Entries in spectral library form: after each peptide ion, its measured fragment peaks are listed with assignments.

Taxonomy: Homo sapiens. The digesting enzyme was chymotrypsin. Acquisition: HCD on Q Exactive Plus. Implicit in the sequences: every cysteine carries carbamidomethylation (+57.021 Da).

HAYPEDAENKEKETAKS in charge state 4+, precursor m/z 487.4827
add_peak(102.056, 187) <E immonium>
add_peak(106.050, 87) <y1>
add_peak(110.072, 230) <H immonium>
add_peak(129.103, 737)
add_peak(136.076, 65) <Y immonium>
add_peak(159.077, 55) <int. DA-CO>
add_peak(181.109, 57) <a2>
add_peak(187.072, 53) <int. DA>
add_peak(200.140, 72) <int. AK>
add_peak(201.087, 42) <int. AE>
add_peak(209.104, 294) <b2>
add_peak(221.116, 175)
add_peak(226.118, 43)
add_peak(234.145, 123) <y2>
add_peak(235.114, 100) <b4 2+>
add_peak(299.635, 43) <b5 2+>
add_peak(342.130, 69) <int. PED>
add_peak(354.156, 296) <b3-H2O>
add_peak(372.167, 999) <b3>
add_peak(406.232, 70) <y4>
add_peak(412.214, 82) <y11 3+>
add_peak(469.219, 74) <b4>
add_peak(483.229, 62) <precursor-NH3 4+>
add_peak(517.778, 135) <y9 2+>
add_peak(520.775, 54)
add_peak(565.298, 83)
add_peak(573.294, 133) <y10-H2O 2+>
add_peak(582.300, 125) <y10 2+>
add_peak(598.263, 146) <b5>
add_peak(612.973, 43)
add_peak(617.819, 194) <y11 2+>
add_peak(622.812, 88)
add_peak(666.327, 55) <y12-H2O 2+>
add_peak(666.821, 80) <y12-NH3 2+>
add_peak(675.333, 261) <y12 2+>
add_peak(687.376, 44)
add_peak(713.289, 187) <b6>
add_peak(730.846, 69) <y13-H2O 2+>
add_peak(739.851, 49) <y13 2+>
add_peak(792.412, 42) <y7>
How sure: 0.99

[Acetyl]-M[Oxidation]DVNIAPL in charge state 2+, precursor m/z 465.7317
add_peak(111.044, 54)
add_peak(120.081, 77)
add_peak(129.054, 25)
add_peak(129.102, 32)
add_peak(131.070, 38)
add_peak(133.086, 345)
add_peak(136.075, 68)
add_peak(148.042, 24)
add_peak(155.070, 66)
add_peak(162.058, 57) <a1>
add_peak(166.087, 33)
add_peak(169.097, 23) <int. AP>
add_peak(175.096, 32)
add_peak(177.112, 121)
add_peak(187.107, 74) <int. DV-CO>
add_peak(190.053, 485) <b1>
add_peak(200.139, 37) <int. NI-CO>
add_peak(214.119, 27) <int. VN>
add_peak(215.103, 51) <int. DV>
add_peak(219.122, 35)
add_peak(228.134, 58) <int. NI>
add_peak(229.154, 999) <y2>
add_peak(241.135, 26)
add_peak(283.174, 24)
add_peak(295.165, 32)
add_peak(299.170, 32) <int. NIA>
add_peak(300.192, 35) <y3>
add_peak(305.079, 211) <b2>
add_peak(327.201, 36) <int. VNI>
add_peak(329.145, 250) <int. DVN>
add_peak(371.227, 29)
add_peak(376.153, 137) <a3>
add_peak(404.148, 200) <b3>
add_peak(414.238, 31)
add_peak(442.228, 93) <int. DVNI>
add_peak(454.191, 38) <b4-CH4SO>
add_peak(513.265, 26)
add_peak(518.190, 94) <b4>
add_peak(567.276, 63) <b5-CH4SO>
add_peak(631.274, 177) <b5>
How sure: 0.99